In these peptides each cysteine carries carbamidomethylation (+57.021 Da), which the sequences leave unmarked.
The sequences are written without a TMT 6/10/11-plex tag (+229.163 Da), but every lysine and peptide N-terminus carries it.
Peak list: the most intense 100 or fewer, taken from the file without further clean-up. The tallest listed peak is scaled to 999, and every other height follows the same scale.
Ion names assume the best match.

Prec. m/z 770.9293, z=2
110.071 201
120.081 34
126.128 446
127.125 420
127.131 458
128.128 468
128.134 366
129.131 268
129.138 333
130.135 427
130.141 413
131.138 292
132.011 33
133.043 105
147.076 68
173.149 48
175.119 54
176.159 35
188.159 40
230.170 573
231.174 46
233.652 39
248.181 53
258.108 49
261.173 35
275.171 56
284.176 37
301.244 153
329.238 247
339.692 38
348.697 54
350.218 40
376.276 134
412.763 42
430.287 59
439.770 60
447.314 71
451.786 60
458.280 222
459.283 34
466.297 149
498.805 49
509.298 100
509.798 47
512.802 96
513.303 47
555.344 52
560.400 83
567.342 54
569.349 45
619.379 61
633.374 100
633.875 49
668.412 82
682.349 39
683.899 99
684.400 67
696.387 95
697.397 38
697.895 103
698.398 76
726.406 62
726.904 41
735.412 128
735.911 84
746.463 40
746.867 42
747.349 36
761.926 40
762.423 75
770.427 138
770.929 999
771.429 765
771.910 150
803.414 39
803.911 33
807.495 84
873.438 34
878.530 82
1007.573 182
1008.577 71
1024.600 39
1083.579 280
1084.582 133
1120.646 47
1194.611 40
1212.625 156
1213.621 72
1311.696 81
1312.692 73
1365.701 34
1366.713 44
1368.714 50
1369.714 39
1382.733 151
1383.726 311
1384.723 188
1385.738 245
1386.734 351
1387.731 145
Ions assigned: 147.076 [y2 +GA] | 873.438 [y8] | 1083.579 [y10 +PL] | 1212.625 [y11 +E] | 329.238 [b1 +V] | 458.280 [b2 +E] | 668.412 [b4 +PL] | 1024.600 [b7 +RAE] | 512.802 [b7++] | 569.349 [b8++ +L] | 633.374 [b9++ +Q] | 697.895 [b10++ +E] | 726.406 [b11++ +G] | 258.108 [y3-H2O] | 1194.611 [y11-H2O] | 807.495 [b5-NH3] | 878.530 [b6-NH3] | 439.770 [b6-NH3++] | 1007.573 [b7-NH3] | 1120.646 [b8-NH3] | 301.244 [a1] | 430.287 [a2] | 761.926 [parent-H2O++] | 762.423 [parent-NH3++] | 770.929 [parent++] | 230.170 [intact tag] | 126.128 [reporter] | 127.125 [reporter] | 127.131 [reporter] | 128.128 [reporter] | 128.134 [reporter] | 129.131 [reporter] | 129.138 [reporter] | 130.135 [reporter] | 130.141 [reporter] | 131.138 [reporter] | 231.174 [intact tag M+1] | 459.283 [b2 M+1] | 513.303 [b7++ M+1] | 633.875 [b9++ M+1] | 698.398 [b10++ M+1] | 726.904 [b11++ M+1] | 771.429 [parent++ M+1] | 1008.577 [b7-NH3 M+1] | 1084.582 [y10 M+1] | 1213.621 [y11 M+1]
Assignment: VEPLRAELQEGA (99%)
PTMs: only the fixed ones | Elemental formula: C64[13C]4H114N17[15N]O22 | Monoisotopic mass: 1539.8460 Da | Error: -1.2 ppm | Matched intensity: 67% | Backbone bonds with an ion: 8 of 11 | Protein's organism: Homo sapiens | Residues whose order the peaks leave open: P3-L4, R5-E7

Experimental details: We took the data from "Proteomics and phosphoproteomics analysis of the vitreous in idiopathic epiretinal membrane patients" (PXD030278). The sample material stems from Homo sapiens. Protein digestion was performed with trypsin. Recorded with HCD fragmentation (instrument: Orbitrap Exploris 480).